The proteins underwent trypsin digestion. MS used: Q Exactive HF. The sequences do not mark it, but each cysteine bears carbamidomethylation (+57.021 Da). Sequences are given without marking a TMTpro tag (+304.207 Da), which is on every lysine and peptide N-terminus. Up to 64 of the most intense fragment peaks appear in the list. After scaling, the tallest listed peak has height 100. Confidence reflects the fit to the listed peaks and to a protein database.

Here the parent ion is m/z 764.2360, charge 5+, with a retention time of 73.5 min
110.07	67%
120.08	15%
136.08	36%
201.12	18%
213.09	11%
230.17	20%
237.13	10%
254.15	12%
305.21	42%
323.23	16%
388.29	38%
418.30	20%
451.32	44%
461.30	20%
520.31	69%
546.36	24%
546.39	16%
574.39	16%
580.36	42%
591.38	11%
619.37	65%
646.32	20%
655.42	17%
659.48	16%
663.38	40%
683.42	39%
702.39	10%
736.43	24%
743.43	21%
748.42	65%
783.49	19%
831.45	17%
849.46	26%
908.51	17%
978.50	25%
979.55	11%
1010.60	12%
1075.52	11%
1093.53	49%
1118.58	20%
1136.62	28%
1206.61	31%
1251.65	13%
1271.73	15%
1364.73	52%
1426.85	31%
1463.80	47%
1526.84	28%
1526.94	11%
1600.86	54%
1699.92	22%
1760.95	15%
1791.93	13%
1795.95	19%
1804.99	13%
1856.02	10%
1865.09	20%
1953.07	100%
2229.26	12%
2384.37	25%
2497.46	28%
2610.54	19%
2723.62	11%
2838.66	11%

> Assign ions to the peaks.
451.32 (y1 +K), 580.36 (y2 +E), 908.51 (y5 +RGD), 1136.62 (y7 +ID), 1251.65 (y8 +D), 1364.73 (y9 +I), 1463.80 (y10 +V), 1600.86 (y11 +H), 1699.92 (y12 +V), 1856.02 (y14 +GV), 1953.07 (y15 +P), 520.31 (b2 +SQ), 619.37 (b3 +V), 748.42 (b4 +E), 849.46 (b5 +T), 978.50 (b6 +E), 1093.53 (b7 +D), 1206.61 (b8 +L), 1865.09 (b11 +ILK), 831.45 (b5-H2O), 1075.52 (b7-H2O), 591.38 (a3), 237.13 (internal VH), 254.15 (internal PGV), 546.39 (internal LK), 659.48 (internal ILK), 110.07 (immonium H), 305.21 (intact tag)

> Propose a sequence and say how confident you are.
SQVETEDLILKPGVVHVIDIDRGDEK (very strong)